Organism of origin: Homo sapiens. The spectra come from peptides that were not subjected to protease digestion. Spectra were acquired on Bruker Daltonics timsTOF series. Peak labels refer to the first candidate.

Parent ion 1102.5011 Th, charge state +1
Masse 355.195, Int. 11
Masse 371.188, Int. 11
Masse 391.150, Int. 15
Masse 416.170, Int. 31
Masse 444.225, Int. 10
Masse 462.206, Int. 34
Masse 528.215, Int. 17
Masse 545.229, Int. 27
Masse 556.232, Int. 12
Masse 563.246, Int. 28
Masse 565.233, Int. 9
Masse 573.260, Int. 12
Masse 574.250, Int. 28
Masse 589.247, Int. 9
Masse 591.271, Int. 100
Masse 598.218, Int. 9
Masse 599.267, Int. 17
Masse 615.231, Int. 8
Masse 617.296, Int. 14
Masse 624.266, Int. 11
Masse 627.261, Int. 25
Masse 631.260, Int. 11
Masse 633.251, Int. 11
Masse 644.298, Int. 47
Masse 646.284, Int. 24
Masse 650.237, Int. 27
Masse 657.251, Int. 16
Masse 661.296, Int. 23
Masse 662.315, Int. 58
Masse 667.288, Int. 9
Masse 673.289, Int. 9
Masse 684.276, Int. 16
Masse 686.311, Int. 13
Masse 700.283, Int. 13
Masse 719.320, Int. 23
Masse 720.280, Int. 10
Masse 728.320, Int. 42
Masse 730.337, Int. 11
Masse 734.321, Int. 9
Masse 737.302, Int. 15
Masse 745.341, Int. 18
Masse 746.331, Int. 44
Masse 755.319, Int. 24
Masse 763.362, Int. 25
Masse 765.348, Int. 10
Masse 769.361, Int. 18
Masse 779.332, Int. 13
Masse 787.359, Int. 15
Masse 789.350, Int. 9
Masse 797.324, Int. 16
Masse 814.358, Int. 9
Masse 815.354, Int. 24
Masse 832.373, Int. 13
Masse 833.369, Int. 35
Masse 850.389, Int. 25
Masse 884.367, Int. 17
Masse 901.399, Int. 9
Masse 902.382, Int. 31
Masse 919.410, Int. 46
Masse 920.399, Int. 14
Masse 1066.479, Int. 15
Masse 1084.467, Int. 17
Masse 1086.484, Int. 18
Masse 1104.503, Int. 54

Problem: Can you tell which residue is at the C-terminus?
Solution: F (phenylalanine).

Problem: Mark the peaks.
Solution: int(NEAT) (416.170), b5-H2O (573.260), b5-NH3 (574.250), b5 (591.271), b6-H2O (644.298), b6 (662.315), y7-H2O (737.302), b7-H2O (745.341), b7-NH3 (746.331), y7 (755.319), b7 (763.362), b8-H2O (832.373), b8-NH3 (833.369), b8 (850.389), y8-H2O (884.367), y8 (902.382), b9-H2O (919.410), b9-NH3 (920.399), precursor-H2O (1084.467)

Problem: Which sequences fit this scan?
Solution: TVFNEATSSF [0.99]

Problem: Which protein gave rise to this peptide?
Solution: TATA-binding protein-associated factor 172 (BTAF1, O14981), residues 812 to 821.

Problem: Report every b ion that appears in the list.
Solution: b5, b6, b7 and b8.